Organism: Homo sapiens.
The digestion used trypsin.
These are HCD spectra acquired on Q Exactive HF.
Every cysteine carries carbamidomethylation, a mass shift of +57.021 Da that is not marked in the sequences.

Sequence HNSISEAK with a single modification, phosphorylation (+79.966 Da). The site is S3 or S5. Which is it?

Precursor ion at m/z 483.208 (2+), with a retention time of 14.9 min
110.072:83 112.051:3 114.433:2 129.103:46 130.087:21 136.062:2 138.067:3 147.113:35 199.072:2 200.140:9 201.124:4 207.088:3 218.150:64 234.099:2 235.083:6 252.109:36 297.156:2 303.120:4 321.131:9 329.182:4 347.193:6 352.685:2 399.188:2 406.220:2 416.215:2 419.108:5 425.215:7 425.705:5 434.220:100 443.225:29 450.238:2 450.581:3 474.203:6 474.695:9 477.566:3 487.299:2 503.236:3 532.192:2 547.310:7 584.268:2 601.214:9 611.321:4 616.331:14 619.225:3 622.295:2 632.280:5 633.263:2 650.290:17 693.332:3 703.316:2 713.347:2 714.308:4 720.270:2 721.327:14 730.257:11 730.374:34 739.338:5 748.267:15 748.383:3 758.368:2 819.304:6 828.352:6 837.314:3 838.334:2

On the basis of b3 at 419.108, b4 at 532.192 and y5 at 547.310, the site that fits is S3, not S5. The modified site is S3, giving HNS(+79.97)ISEAK.

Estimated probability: 99%
Annotation: y1 = 147.11 | y2 = 218.15 | y3 = 347.19 | y5 = 547.31 | y6 = 714.31 | y7 = 828.35 | b2 = 252.11 | b3 = 419.11 | b4 = 532.19 | b5 = 619.23 | b6 = 748.27 | b7 = 819.30 | y1-H2O = 129.10 | y1-NH3 = 130.09 | y2-H2O = 200.14 | y2-NH3 = 201.12 | y3-H2O = 329.18 | y4-H2O = 416.22 | y6-H3PO4 = 616.33 | y7-H3PO4 = 730.37 | b2-H2O = 234.10 | b2-NH3 = 235.08 | b3-H3PO4 = 321.13 | b5-H2O = 601.21 | b6-H3PO4 = 650.29 | b6-H2O = 730.26 | b7-H3PO4 = 721.33 | a6 = 720.27 | p-H2O²⁺ = 474.20 | p-NH3²⁺ = 474.70 | imm(H) = 110.07